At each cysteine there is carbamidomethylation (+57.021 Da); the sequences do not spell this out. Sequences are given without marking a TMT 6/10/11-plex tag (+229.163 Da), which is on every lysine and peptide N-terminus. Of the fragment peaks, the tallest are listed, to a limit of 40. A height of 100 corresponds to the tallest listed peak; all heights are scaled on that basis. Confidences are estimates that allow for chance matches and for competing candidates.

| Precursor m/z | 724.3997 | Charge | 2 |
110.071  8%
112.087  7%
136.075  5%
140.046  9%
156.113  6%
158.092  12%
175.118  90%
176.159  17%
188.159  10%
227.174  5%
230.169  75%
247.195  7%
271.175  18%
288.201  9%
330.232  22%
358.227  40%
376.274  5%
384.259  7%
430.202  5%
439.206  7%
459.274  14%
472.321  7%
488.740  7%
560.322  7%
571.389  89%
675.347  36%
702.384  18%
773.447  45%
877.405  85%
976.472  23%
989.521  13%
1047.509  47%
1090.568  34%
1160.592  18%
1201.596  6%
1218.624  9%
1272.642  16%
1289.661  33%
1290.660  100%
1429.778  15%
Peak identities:
175.118 → y1
288.201 → y2
472.321 → y4
571.389 → y5
773.447 → y7
989.521 → y9
1090.568 → y10
358.227 → b1
459.274 → b2
560.322 → b3
675.347 → b4
877.405 → b6
976.472 → b7
1047.509 → b8
1160.592 → b9
158.092 → y1-17
271.175 → y2-17
384.259 → y3-17
330.232 → a1
227.174 → int. LL
112.087 → immonium R-17
230.169 → intact tag
Peptide: QTTDSDVALLR (almost certain, 99%)
Mass error: -2.3 ppm
Explained intensity: 71%
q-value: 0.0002
From protein: Peptidase S1 domain-containing protein (NEMVEDRAFT_v1g1857, A7RMG1)
Residues: 146-156
Taxon: Nematostella vectensis

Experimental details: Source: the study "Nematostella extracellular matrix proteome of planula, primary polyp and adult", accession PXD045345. Sample species: Nematostella vectensis. Sample conditions: material: decellularized mesoglea (extracellular matrix). The sample was digested using trypsin. The mass spectrometer used for acquisition was Q Exactive.